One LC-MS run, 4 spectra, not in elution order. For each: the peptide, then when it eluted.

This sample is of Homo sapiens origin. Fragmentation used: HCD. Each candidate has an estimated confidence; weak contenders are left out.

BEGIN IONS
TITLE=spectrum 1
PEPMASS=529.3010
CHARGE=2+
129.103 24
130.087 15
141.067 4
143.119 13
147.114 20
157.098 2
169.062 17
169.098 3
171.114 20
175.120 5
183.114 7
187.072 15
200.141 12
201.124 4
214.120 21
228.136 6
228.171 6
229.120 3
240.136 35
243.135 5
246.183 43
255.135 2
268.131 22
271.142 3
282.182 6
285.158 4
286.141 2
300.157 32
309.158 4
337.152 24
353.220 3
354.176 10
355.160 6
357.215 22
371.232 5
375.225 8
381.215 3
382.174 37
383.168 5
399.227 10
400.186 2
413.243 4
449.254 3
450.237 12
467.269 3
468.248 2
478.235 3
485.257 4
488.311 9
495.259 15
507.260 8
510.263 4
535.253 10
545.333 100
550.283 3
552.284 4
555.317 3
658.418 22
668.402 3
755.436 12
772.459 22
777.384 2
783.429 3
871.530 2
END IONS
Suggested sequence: EGVNIGLEVK (secure)
Peaks accounted for: [(129.103, "y1-H2O"), (130.087, "y1-NH3"), (143.119, "internal IG-CO"), (147.114, "y1"), (157.098, "internal GV"), (169.062, "b2-H2O"), (171.114, "internal IG"), (187.072, "b2"), (200.141, "internal NI-CO"), (201.124, "internal EV-CO"), (214.120, "internal VN"), (228.136, "internal NI"), (228.171, "y2-H2O"), (229.120, "internal EV"), (243.135, "internal LE"), (246.183, "y2"), (268.131, "b3-H2O"), (271.142, "internal GVN"), (285.158, "internal NIG"), (286.141, "b3"), (300.157, "internal GLE"), (357.215, "y3-H2O"), (375.225, "y3"), (382.174, "b4-H2O"), (399.227, "internal GLEV"), (400.186, "b4"), (413.243, "internal IGLE"), (488.311, "y4"), (495.259, "b5-H2O"), (545.333, "y5"), (552.284, "b6-H2O"), (658.418, "y6"), (755.436, "y7-NH3"), (772.459, "y7"), (871.530, "y8")]
RT (min): 39.1

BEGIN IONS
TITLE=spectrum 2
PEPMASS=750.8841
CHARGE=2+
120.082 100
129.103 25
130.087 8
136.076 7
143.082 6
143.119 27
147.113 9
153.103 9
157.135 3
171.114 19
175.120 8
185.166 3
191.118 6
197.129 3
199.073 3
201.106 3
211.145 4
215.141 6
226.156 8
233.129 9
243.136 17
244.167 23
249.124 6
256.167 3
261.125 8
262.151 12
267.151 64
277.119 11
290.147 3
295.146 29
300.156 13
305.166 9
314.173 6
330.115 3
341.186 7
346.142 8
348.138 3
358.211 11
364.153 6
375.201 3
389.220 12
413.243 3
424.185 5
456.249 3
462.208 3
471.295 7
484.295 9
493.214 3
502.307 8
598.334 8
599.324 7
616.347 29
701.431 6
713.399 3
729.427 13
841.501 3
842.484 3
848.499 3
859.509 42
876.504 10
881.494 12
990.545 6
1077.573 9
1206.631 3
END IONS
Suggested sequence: FFESMPYKLNPK (secure)
Peaks accounted for: [(120.082, "F immonium"), (129.103, "y1-H2O"), (130.087, "y1-NH3"), (136.076, "Y immonium"), (147.113, "y1"), (226.156, "y2-H2O"), (233.129, "internal PY-CO"), (244.167, "y2"), (249.124, "internal FE-CO"), (261.125, "internal PY"), (267.151, "a2"), (277.119, "internal FE"), (295.146, "b2"), (341.186, "y3-NH3"), (346.142, "internal FES-H2O"), (358.211, "y3"), (364.153, "internal FES"), (389.220, "internal PYK"), (424.185, "b3"), (471.295, "y4"), (493.214, "b4-H2O"), (502.307, "internal PYKL"), (616.347, "internal PYKLN"), (713.399, "internal PYKLNP"), (842.484, "y7-NH3"), (859.509, "y7"), (990.545, "y8"), (1077.573, "y9"), (1206.631, "y10")]
RT (min): 51.3

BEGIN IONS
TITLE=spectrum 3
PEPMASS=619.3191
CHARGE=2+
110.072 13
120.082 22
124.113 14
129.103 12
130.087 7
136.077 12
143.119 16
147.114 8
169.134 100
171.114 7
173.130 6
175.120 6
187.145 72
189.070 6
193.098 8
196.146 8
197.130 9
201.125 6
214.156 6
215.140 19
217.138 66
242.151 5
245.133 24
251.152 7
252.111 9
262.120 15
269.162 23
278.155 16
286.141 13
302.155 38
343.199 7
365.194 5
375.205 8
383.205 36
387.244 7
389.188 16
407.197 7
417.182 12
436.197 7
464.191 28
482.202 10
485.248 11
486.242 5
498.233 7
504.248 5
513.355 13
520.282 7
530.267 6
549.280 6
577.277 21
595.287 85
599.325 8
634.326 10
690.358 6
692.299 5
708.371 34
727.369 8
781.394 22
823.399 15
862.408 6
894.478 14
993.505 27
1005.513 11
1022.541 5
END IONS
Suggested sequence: IMGLDLPDGGHL (secure)
Peaks accounted for: [(110.072, "H immonium"), (217.138, "a2"), (245.133, "b2"), (251.152, "y2-H2O"), (252.111, "internal GGH"), (269.162, "y2"), (286.141, "internal GLD"), (302.155, "b3"), (365.194, "y4-H2O"), (383.205, "y4"), (417.182, "internal MGLD"), (464.191, "internal PDGGH"), (498.233, "y5"), (530.267, "b5"), (577.277, "y6-H2O"), (595.287, "y6"), (690.358, "y7-H2O"), (708.371, "y7"), (823.399, "y8"), (993.505, "y10")]
RT (min): 52.3

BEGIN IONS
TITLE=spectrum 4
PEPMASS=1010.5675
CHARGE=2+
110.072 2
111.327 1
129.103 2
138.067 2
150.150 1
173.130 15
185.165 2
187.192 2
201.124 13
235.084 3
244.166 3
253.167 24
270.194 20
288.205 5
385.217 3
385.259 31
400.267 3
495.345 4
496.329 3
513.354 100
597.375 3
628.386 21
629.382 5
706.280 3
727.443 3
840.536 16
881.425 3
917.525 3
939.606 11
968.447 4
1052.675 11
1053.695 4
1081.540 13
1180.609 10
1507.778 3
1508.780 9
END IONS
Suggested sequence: SLVSGGTDNHLVLVDLRPK (secure)
Peaks accounted for: [(110.072, "H immonium"), (129.103, "y1-H2O"), (173.130, "a2"), (201.124, "b2"), (244.166, "y2"), (270.194, "internal LR"), (400.267, "y3"), (495.345, "y4-H2O"), (496.329, "y4-NH3"), (513.354, "y4"), (628.386, "y5"), (727.443, "y6"), (840.536, "y7"), (939.606, "y8"), (968.447, "b10"), (1052.675, "y9"), (1081.540, "b11"), (1180.609, "b12"), (1507.778, "b15")]
RT (min): 43.1